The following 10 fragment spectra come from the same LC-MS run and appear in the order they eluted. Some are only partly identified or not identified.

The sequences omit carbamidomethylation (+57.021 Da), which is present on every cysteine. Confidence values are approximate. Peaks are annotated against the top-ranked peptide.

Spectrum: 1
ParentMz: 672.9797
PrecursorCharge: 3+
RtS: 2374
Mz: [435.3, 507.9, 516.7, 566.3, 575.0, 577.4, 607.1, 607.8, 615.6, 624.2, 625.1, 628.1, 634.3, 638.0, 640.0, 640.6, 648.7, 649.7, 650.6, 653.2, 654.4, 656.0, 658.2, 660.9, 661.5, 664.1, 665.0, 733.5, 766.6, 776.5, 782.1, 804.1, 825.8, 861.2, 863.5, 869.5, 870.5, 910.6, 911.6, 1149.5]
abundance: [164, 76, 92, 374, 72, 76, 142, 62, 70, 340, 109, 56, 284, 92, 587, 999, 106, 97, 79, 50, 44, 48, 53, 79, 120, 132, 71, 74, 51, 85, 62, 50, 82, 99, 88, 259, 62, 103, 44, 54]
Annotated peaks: 624.2 b13^2; 640.0 precursor-H3PO4^3; 654.4 y12^2; 664.1 y6-H2O; 665.0 y6-H2O+i; 766.6 b17-H3PO4^2; 776.5 y16-H3PO4^2; 782.1 y15^2; 825.8 y16^2; 861.2 y17^2; 910.6 y18^2
Interpretation: VPVASPSAHNISSSS[Phospho]GAPDR as its M+1 isotope, 0.25; or VPVAS[Phospho]PSAHNISSSSGAPDR as its M+1 isotope, 0.15; or S[Phospho]RGFAFVYFERIDDSK, 0.10; or VPVASPS[Phospho]AHNISSSSGAPDR as its M+1 isotope, 0.10; or something else, 0.40

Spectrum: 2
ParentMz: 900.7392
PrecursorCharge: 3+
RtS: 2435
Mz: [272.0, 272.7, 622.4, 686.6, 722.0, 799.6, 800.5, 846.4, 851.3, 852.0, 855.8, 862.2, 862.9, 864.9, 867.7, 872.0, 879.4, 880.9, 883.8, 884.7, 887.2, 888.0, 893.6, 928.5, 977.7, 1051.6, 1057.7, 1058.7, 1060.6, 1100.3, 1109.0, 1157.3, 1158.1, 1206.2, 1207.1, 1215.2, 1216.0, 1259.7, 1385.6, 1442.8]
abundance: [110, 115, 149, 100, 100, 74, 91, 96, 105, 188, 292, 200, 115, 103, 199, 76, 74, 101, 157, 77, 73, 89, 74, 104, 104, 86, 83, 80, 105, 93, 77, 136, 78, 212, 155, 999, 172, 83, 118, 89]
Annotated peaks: 272.0 y2; 722.0 b15^2; 799.6 b8; 855.8 b18-H3PO4^2; 887.2 y17^2; 893.6 y8; 928.5 b9; 1206.2 b24-H2O^2; 1215.2 b24^2; 1385.6 b14; 1442.8 b15
Interpretation: GRVDGSNLEGGSQQGPST[Phospho]PPNTPDPR, 0.60; or GRVDGSNLEGGSQQGPS[Phospho]TPPNTPDPR, 0.20; or GRVDGSNLEGGSQQGPSTPPNT[Phospho]PDPR, 0.05

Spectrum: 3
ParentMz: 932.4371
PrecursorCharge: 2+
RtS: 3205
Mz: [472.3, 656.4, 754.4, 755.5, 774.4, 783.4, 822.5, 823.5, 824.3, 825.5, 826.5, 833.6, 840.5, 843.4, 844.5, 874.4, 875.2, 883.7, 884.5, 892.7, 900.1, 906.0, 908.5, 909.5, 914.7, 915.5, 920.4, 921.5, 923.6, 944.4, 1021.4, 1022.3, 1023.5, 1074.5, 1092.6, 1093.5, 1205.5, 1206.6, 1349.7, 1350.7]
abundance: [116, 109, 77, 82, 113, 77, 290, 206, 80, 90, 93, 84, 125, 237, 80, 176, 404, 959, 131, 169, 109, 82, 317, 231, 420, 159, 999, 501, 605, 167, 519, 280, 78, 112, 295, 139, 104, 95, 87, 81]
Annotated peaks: 472.3 y4; 656.4 y6; 754.4 b8-H2O; 755.5 b8-NH3; 822.5 y8-H3PO4; 825.5 b9-H2O; 826.5 b9-NH3; 840.5 y16^2; 843.4 b9; 844.5 b9+i; 883.7 precursor-H3PO4^2; 920.4 y8; 921.5 y8+i; 923.6 precursor-H2O^2; 944.4 b10; 1021.4 y9; 1022.3 y9+i; 1074.5 y10-H2O; 1092.6 y10; 1093.5 y10+i; 1205.5 y11; 1206.6 y11+i; 1349.7 y13; 1350.7 y13+i
Interpretation: ALDTNGSLATPS[Phospho]PSPEAR, 0.70; or ALDTNGSLATPSPS[Phospho]PEAR, 0.20

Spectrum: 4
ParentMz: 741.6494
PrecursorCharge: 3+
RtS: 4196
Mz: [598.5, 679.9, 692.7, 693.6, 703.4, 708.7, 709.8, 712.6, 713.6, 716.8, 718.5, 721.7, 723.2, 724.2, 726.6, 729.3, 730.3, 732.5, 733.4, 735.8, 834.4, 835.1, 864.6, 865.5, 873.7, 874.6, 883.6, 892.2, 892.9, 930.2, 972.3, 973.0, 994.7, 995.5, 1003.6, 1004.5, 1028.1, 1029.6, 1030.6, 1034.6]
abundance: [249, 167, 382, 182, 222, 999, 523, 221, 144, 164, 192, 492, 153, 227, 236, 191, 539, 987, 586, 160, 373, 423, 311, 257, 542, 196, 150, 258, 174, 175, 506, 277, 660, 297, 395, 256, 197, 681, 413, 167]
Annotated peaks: 598.5 b9^2; 679.9 b10^2; 721.7 y11^2; 834.4 y13^2; 873.7 b13^2; 892.2 y14^2; 972.3 y15^2; 1003.6 b15^2; 1029.6 y16^2
Interpretation: [Formyl]-HDCDLLREQYEEEMEAK, 0.90
Monoisotopic mass: 2221.9256 Da
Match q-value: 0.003

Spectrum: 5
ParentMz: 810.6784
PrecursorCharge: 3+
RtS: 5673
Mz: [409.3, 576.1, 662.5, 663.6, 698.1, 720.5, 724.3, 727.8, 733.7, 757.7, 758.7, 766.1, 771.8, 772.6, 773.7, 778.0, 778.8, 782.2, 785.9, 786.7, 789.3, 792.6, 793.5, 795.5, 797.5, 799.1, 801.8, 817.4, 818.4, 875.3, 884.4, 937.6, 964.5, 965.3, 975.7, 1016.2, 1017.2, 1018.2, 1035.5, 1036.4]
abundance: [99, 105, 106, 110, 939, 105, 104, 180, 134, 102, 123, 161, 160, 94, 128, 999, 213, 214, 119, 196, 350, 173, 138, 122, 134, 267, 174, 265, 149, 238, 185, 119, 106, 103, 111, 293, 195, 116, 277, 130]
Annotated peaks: 409.3 y7^2; 576.1 b5 or y10^2; 698.1 y12^2; 720.5 y6; 733.7 b13^2; 771.8 y13^2; 778.0 precursor-H3PO4^3; 817.4 y7; 818.4 y7+i; 884.4 y15^2; 964.5 y8; 1035.5 b10-H3PO4
Interpretation: AEPT[Phospho]PSPQ[Deamidated]FPFADM[Oxidation]PPPDTYK, 0.55; or AEPTPS[Phospho]PQFPFADM[Oxidation]PPPDTYK as its M+1 isotope, 0.15; or AEPT[Phospho]PSPQFPFADM[Oxidation]PPPDTYK as its M+1 isotope, 0.10; or something else, 0.20

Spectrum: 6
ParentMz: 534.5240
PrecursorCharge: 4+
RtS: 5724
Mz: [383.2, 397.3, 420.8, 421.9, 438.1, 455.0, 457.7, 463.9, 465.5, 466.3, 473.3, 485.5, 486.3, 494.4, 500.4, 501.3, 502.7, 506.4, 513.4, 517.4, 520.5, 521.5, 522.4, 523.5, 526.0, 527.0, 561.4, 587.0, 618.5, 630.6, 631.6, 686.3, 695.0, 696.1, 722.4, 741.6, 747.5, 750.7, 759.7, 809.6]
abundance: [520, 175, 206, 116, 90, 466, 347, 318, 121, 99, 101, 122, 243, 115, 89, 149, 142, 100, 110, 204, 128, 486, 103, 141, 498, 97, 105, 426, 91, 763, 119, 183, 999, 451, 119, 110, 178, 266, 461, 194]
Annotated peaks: 463.9 y11^3; 587.0 y9^2; 630.6 y10^2; 695.0 y11^2; 747.5 b6; 759.7 y12^2
Interpretation: [Formyl]-LKNAYEESLEHLETFKR, 0.80; or something else, 0.20

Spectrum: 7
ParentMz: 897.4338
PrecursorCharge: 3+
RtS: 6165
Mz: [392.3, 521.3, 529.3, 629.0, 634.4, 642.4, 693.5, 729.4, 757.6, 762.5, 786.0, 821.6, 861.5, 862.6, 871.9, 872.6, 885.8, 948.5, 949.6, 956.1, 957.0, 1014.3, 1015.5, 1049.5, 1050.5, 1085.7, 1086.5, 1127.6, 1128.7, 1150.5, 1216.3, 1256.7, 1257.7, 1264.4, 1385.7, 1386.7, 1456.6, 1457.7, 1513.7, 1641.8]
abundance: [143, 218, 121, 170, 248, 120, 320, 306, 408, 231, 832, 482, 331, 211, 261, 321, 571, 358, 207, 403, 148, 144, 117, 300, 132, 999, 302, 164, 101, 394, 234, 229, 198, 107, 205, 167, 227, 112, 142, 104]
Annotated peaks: 392.3 y3; 521.3 y4; 529.3 b4; 629.0 b10^2; 634.4 y5; 642.4 b5; 693.5 b11^2; 729.4 b6; 757.6 b13^2; 762.5 y6; 786.0 b14^2; 821.6 b15^2; 861.5 y7; 862.6 y7+i; 871.9 b16^2; 948.5 y8; 949.6 y8+i; 956.1 b18-H2O^2; 1049.5 y9; 1050.5 y9+i; 1085.7 b20^2; 1127.6 b9; 1128.7 b9+i; 1150.5 b21^2; 1256.7 b10; 1257.7 b10+i; 1385.7 b11; 1386.7 b11+i; 1456.6 b12; 1457.7 b12+i; 1513.7 b13; 1641.8 b15
Interpretation: [Formyl]-ELEEISERLEEAGGATSVQIEMNK, 0.80; or something else, 0.20

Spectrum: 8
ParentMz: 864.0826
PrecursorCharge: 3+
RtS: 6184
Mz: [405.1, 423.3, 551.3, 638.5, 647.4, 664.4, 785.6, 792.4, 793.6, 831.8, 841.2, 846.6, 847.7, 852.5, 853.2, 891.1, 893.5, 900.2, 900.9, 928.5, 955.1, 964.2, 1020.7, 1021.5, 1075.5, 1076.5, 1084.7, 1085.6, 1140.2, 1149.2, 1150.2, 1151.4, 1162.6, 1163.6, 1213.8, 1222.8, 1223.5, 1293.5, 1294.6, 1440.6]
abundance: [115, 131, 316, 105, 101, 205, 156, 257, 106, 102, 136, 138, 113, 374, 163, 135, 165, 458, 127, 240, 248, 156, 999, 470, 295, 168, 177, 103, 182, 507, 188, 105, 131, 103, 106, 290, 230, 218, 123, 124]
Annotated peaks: 405.1 y3-H2O; 423.3 y3; 551.3 y4; 638.5 b12-H2O^2; 647.4 b12^2; 664.4 y5; 785.6 b14^2; 792.4 y6; 831.8 y13^2; 893.5 y7; 900.2 b16^2; 928.5 b9; 955.1 b17-H2O^2; 964.2 b17^2; 1020.7 b18^2; 1021.5 y8; 1075.5 b10; 1076.5 b10+i; 1084.7 b19^2; 1140.2 b20-H2O^2; 1149.2 b20^2; 1162.6 b11; 1163.6 b11+i; 1222.8 b21^2; 1293.5 b12; 1294.6 b12+i; 1440.6 b13
Interpretation: [Formyl]-RIEGGSSNVFSMFEQTQIQEFK, 0.60; or something else, 0.40

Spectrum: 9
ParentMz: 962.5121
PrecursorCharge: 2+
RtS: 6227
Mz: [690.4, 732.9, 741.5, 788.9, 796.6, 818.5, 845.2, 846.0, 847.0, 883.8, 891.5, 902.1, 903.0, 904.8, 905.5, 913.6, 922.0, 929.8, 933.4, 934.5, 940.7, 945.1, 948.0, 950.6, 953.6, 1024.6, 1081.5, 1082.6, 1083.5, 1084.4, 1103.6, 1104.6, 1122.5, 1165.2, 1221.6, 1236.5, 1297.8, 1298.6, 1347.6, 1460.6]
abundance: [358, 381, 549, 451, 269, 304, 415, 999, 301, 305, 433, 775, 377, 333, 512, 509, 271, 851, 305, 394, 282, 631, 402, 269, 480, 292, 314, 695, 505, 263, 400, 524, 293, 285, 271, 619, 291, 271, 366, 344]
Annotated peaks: 690.4 y6; 741.5 y14^2; 953.6 precursor-H2O^2; 1103.6 y10; 1297.8 y12; 1298.6 y12+i; 1347.6 b13; 1460.6 b14
Interpretation: [Formyl]-VEADLAGHGQEVLIGLFK, 0.35; or something else, 0.65

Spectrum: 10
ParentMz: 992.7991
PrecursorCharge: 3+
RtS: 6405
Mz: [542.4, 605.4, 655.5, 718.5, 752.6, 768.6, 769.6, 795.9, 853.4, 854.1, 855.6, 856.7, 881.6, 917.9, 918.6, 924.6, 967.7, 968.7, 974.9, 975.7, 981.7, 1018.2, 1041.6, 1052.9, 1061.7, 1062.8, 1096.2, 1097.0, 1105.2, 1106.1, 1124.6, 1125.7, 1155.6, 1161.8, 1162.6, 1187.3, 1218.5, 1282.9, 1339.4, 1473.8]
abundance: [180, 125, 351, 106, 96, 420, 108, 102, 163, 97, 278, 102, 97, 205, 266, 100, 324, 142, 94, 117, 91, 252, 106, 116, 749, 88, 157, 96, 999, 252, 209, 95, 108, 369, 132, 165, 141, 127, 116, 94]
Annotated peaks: 542.4 b5; 605.4 y6; 655.5 b6; 718.5 y7; 752.6 y13^2; 768.6 b7; 769.6 b7+i; 795.9 y14^2; 853.4 y15^2; 855.6 b8; 856.7 b8+i; 881.6 y8; 917.9 y16^2; 924.6 b9-H2O; 967.7 y17^2; 1018.2 y18^2; 1041.6 y9; 1061.7 y19^2; 1096.2 y20-H2O^2; 1105.2 y20^2; 1124.6 b11-H2O; 1125.7 b11-H2O+i; 1155.6 y10; 1161.8 y21^2; 1218.5 y22^2; 1282.9 y23^2; 1339.4 y24^2; 1473.8 b14
Interpretation: [Formyl]-SAILEILSSTVEDSGQYNCYIENASGK, 0.90
Monoisotopic mass: 2975.3706 Da
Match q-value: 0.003

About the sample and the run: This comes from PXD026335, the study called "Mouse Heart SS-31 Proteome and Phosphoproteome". Sample source (organism): Mus musculus. Sample details: material: heart; extract: phosphopeptide enrichment (Fe-IMAC); method: LTQ Orbitrap Velos, CID ion trap MS/MS. The sample was digested using trypsin. The fragmentation method was CID. Fragments were measured at unit resolution, so match them within 0.5 m/z.